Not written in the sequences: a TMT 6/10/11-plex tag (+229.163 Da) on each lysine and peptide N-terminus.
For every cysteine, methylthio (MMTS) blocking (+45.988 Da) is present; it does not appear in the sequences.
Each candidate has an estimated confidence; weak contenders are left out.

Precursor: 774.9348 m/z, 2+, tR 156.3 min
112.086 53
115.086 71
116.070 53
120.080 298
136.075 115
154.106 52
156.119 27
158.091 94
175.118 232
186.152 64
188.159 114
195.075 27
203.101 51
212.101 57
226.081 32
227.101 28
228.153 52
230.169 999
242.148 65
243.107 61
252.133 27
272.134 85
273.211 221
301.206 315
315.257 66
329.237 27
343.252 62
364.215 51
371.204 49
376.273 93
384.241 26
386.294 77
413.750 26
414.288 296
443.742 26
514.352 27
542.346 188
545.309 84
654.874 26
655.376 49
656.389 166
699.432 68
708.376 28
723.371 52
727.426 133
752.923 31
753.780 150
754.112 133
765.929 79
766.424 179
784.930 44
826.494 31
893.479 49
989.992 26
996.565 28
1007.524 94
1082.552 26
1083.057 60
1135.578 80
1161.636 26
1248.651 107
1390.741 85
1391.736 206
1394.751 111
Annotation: 175.118 = y1 +R, 723.371 = y6, 893.479 = y8 +AV, 1007.524 = y9 +N, 1135.578 = y10 +Q, 1248.651 = y11 +L, 301.206 = b1 +A, 414.288 = b2 +L, 542.346 = b3 +Q, 656.389 = b4 +N, 727.426 = b5 +A, 826.494 = b6 +V, 1161.636 = b9 +STF, 158.091 = y1-NH3, 272.134 = y2-NH3, 371.204 = y3-NH3, 996.565 = b8-H2O, 273.211 = a1, 386.294 = a2, 514.352 = a3, 699.432 = a5, 765.929 = prec-H2O++, 766.424 = prec-NH3++, 242.148 = internal LQ, 243.107 = internal QN, 112.086 = Imm-R-NH3, 120.080 = Imm-F, 230.169 = intact tag
ID: ALQNAVSTFVNR
Conf.: very high
Next best: none
Modified residues: only the fixed ones; Calculated monoisotopic mass: 1547.8623 Da; Mass error: -4.7 ppm; Share of listed intensity explained: 65%; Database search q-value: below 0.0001; Observed mass: 1547.855 Da; Order not fixed by the main ion series: S7-F9, V10-N11

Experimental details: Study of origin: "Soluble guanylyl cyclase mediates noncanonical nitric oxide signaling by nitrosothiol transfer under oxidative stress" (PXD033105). The study covers Mus musculus and Rattus norvegicus. For digestion, trypsin was used. Instrument = Q Exactive HF.